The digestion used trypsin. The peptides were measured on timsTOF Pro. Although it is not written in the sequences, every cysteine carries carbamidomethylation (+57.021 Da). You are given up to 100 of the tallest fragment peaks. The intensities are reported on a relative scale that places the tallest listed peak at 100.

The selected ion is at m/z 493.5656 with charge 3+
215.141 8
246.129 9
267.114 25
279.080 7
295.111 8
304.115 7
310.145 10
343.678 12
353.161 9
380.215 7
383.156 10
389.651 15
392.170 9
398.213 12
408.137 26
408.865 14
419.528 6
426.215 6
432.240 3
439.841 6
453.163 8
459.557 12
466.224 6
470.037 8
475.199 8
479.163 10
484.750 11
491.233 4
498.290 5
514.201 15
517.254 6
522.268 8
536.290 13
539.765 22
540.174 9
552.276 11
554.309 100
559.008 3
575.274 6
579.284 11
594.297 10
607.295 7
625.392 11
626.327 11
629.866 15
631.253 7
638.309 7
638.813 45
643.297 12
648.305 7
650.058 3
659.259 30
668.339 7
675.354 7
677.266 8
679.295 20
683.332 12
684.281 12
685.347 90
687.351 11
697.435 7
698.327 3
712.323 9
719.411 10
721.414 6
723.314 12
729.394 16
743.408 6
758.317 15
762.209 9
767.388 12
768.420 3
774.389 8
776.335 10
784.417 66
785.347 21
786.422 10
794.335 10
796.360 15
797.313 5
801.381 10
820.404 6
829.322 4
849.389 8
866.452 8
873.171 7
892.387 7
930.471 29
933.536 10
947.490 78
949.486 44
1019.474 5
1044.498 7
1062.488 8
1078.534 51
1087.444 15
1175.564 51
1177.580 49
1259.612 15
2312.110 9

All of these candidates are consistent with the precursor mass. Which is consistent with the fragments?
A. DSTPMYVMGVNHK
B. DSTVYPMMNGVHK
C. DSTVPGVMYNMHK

A

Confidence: confident
Fragment annotation: int(MY) (295.111), b3 (304.115), b4-H2O (383.156), y3 (398.213), y11³⁺ (426.215), int(PMYV) (491.233), b5-H2O (514.201), y9²⁺ (539.765), y5 (554.309), y11²⁺ (638.813), b6-H2O (677.266), int(PMYVMG) (679.295), y6 (685.347), y7-NH3 (767.388), b7-H2O (776.335), y7 (784.417), b7 (794.335), y8 (947.490), y9 (1078.534), y10 (1175.564), y11-NH3 (1259.612)